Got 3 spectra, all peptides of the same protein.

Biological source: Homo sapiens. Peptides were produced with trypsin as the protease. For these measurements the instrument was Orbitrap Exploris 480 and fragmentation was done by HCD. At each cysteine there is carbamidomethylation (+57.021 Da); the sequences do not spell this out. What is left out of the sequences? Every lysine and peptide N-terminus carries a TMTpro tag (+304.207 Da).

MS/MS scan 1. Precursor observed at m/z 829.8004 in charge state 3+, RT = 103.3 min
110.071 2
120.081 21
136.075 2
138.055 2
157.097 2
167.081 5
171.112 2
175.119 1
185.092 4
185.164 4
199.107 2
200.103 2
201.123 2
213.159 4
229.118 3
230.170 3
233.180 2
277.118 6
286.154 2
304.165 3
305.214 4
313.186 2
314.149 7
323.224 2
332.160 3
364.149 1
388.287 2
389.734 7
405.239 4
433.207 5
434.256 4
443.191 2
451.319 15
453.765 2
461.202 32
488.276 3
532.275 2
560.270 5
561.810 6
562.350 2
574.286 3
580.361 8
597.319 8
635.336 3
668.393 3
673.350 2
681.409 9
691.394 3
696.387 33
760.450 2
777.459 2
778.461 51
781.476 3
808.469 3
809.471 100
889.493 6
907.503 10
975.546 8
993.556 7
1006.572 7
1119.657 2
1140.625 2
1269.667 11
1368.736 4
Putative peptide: EYVLPSFEVIVEPTEK
Assignment confidence: secure, 99%
Lower-ranked matches: -
Peak annotations: F immonium 120.08, Y immonium 136.08, PS-CO internal 157.10, PS-H2O internal 167.08, PT-CO internal 171.11, PS internal 185.09, VL-CO internal 185.16, PT internal 199.11, EV-CO internal 201.12, VL internal 213.16, EV internal 229.12, FE internal 277.12, tag ion 305.21, PSF-H2O internal 314.15, PSF internal 332.16, SFE internal 364.15, y4^2 389.73, b1 434.26, y1 451.32, PSFE internal 461.20, PSFEV internal 560.27, y2-H2O 562.35, y2 580.36, b2 597.32, a3 668.39, PSFEVI internal 673.35, y3 681.41, b3 696.39, y4-H2O 760.45, y4 778.46, a4 781.48, b4 809.47, y5-H2O 889.49, y5 907.50, b6-H2O 975.55, b6 993.56, y6 1006.57, y7 1119.66, b7 1140.63, b8 1269.67, b9 1368.74

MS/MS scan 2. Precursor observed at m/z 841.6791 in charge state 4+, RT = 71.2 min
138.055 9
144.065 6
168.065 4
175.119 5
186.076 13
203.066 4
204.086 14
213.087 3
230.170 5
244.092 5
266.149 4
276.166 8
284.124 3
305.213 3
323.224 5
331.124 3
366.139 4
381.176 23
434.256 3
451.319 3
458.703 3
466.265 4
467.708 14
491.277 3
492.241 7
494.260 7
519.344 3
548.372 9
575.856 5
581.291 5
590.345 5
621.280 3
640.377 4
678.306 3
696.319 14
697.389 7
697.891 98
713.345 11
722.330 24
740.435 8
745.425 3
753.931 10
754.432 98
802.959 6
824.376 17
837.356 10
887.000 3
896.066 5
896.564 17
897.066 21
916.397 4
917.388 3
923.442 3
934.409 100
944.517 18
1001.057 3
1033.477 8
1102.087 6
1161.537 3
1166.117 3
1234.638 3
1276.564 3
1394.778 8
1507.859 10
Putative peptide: EGVQKEDIPPADLSDQVPDTESETR
Assignment confidence: secure, 99%
Lower-ranked matches: -
Peak annotations: y1 175.12, SD internal 203.07, PD internal 213.09, DQ internal 244.09, PPA internal 266.15, y2 276.17, PAD internal 284.12, tag ion 305.21, SDQ internal 331.12, PPAD internal 381.18, b1 434.26, y8-H2O^2 458.70, y8^2 467.71, b2 491.28, y4 492.24, PPADL internal 494.26, b5^2 575.86, PPADLS internal 581.29, b3 590.35, y5 621.28, b6^2 640.38, b7^2 697.89, y6 722.33, b8-H2O^2 745.43, b8^2 754.43, b9^2 802.96, y7 837.36, b11^2 887.00, y8-H2O 916.40, y8-NH3 917.39, y8 934.41, b12^2 944.52, b13^2 1001.06, y9 1033.48, b15^2 1102.09, y10 1161.54, b16^2 1166.12, y11 1276.56, b7 1394.78, b8 1507.86

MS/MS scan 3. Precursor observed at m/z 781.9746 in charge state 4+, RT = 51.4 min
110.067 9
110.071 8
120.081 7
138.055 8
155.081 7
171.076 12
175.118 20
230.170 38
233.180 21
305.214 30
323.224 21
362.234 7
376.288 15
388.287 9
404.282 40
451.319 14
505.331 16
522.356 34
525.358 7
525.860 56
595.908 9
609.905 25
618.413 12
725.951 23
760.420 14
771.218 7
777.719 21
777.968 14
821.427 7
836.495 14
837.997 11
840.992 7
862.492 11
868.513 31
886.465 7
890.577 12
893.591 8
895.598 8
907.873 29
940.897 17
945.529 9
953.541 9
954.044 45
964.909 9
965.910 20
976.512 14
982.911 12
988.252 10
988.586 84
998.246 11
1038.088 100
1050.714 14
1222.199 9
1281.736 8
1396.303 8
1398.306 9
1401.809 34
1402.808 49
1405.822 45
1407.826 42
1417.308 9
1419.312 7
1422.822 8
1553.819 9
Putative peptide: VTIKPAPETEKRPQDAK
Assignment confidence: secure, 99%
Lower-ranked matches: -
Peak annotations: tag ion 305.21, a1 376.29, b1 404.28, y1 451.32, b2 505.33, y2 522.36, b4^2 525.86, b6^2 609.91, b3 618.41, y7^2 725.95, prec-NH3^4 777.72, prec-NH3^4 iso1 777.97, y14^3 836.50, b10^2 838.00, y9^2 840.99, y5 862.49, b15^3 868.51, y16^3 907.87, y11-NH3^2 945.53, y11^2 954.04, y13^2 1038.09, b4 1050.71

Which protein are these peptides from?
Complement C3 (C3, P01024).